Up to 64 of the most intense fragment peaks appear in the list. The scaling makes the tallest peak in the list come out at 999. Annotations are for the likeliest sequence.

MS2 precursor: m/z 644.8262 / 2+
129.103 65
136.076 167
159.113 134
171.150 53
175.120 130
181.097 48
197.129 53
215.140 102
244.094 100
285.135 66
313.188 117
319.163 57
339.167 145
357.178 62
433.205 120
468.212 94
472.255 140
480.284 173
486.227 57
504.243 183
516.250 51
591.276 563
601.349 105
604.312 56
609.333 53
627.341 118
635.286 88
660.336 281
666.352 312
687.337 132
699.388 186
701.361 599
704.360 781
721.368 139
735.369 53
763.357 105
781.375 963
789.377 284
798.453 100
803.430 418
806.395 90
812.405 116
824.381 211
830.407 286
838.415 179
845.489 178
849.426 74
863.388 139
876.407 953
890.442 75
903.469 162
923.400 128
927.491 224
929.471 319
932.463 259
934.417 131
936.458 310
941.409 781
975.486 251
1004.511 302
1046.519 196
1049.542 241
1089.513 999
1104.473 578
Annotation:
mz,ion
129.103,y1-H2O
215.140,a2
319.163,y3
339.167,b3-H2O
357.178,b3
433.205,y4
468.212,b4-H2O
486.227,b4
504.243,y5
591.276,y6
687.337,y7-NH3
704.360,y7
803.430,y8
1046.519,y10
Best match: ELNEVLSANDGK
Certainty: 0.99
Modifications: none
Precursor mass error: +5.6 ppm
Matched intensity: 20%
Bond coverage: 8 of 11
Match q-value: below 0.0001
Organism: Toxoplasma gondii
Neutral mass: 1287.638 Da

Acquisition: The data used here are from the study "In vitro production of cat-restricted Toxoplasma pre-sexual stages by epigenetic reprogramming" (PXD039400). Species listed for the study: Homo sapiens and Toxoplasma gondii RH. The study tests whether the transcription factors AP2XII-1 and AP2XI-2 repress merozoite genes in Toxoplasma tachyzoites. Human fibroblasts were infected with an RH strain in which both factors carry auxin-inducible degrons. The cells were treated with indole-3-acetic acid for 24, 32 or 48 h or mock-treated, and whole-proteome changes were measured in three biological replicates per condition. Sample details: strain: RH AP2XII-1 mAID / AP2XI-2 mAID; material: infected human foreskin fibroblast cells; genotype: AP2XII-1 and AP2XI-2 conditional double knockdown (auxin-inducible degron); treatment: indole-3-acetic acid (AP2 depletion); time: 48 h; medium: DMEM with 10% fetal bovine serum. The protease used was trypsin. Acquired on Q Exactive HF.